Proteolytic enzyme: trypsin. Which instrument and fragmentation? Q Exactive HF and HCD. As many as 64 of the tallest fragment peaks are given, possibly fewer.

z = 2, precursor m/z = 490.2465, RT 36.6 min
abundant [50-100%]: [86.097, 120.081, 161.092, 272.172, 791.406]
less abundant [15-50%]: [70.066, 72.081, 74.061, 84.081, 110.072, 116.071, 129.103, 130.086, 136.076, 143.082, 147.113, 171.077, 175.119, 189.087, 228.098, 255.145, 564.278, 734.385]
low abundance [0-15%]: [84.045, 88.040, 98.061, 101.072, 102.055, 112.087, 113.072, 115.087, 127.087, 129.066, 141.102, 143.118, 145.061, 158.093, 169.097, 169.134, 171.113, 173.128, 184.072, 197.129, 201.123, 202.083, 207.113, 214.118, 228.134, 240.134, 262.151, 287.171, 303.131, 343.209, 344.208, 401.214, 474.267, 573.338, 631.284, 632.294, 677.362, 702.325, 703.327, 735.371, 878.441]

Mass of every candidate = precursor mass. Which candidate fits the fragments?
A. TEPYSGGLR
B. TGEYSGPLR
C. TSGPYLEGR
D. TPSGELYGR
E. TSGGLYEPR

Final answer: E, TSGGLYEPR.

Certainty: 99%
Marked peaks: 70.066 imm. P, 74.061 a1, 84.045 imm. E-H2O, 86.097 imm. L/I, 102.055 imm. E, 112.087 imm. R-NH3, 136.076 imm. Y, 143.118 GL-CO internal, 145.061 SG internal, 158.093 y1-NH3, 161.092 a2, 171.077 b2-H2O, 171.113 GL internal, 175.119 y1, 184.072 SGG-H2O internal, 189.087 b2, 202.083 SGG internal, 228.098 b3-H2O, 228.134 GGL internal, 255.145 y2-NH3, 272.172 y2, 303.131 b4, 401.214 y3, 564.278 y4, 677.362 y5, 734.385 y6, 791.406 y7, 878.441 y8